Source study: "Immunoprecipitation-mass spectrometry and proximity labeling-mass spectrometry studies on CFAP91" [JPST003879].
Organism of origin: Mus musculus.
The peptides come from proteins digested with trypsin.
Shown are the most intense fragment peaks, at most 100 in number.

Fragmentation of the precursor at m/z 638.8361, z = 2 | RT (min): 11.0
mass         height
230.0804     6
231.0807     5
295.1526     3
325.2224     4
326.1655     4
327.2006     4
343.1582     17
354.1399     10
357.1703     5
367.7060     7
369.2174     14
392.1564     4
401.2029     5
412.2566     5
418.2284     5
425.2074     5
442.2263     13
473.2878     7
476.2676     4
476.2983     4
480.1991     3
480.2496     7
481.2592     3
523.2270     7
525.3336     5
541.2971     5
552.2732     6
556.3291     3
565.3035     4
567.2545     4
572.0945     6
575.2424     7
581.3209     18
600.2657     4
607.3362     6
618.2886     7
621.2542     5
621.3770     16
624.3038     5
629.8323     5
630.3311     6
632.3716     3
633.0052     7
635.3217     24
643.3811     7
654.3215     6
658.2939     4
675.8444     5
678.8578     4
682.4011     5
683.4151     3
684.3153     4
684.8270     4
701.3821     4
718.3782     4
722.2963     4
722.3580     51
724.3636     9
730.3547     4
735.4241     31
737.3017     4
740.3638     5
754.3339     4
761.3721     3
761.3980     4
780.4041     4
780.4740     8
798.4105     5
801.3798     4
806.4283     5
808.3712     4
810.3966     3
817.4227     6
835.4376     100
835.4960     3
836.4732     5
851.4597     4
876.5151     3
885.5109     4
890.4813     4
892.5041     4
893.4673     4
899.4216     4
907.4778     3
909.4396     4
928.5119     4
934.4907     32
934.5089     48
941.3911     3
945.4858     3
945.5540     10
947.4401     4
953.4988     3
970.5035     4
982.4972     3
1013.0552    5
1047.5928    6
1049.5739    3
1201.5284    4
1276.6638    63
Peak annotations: 369.2174 = y3 +PPR | 635.3217 = y5 +HE | 722.3580 = y6 +S | 835.4376 = y7 +I | 418.2284 = y7++ | 934.5089 = y8 +V | 1047.5928 = y9 +I | 581.3209 = y10++ +N | 230.0804 = b2 +DN | 343.1582 = b3 +I | 442.2263 = b4 +V | 480.2496 = y4-H2O | 618.2886 = y5-NH3 | 817.4227 = y7-H2O | 425.2074 = b4-NH3 | 761.3980 = b7-H2O | 629.8323 = parent-H2O++ | 630.3311 = parent-NH3++ | 1276.6638 = parent | 327.2006 = int. NIV | 354.1399 = int. SHE
Candidate: DNIVISHEPPR
Match confidence: high
Next best: nothing close
Monoisotopic mass: 1275.6571 Da; Share of listed intensity explained: 50%; Cleavages seen: 7 of 10; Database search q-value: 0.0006; Source protein: Cilia- and flagella-associated protein 251 (Cfap251, E9Q743); Residues: 303-313; Organism: Mus musculus; Observed mass: 1275.658 Da; Specificity: one end was not made by the enzyme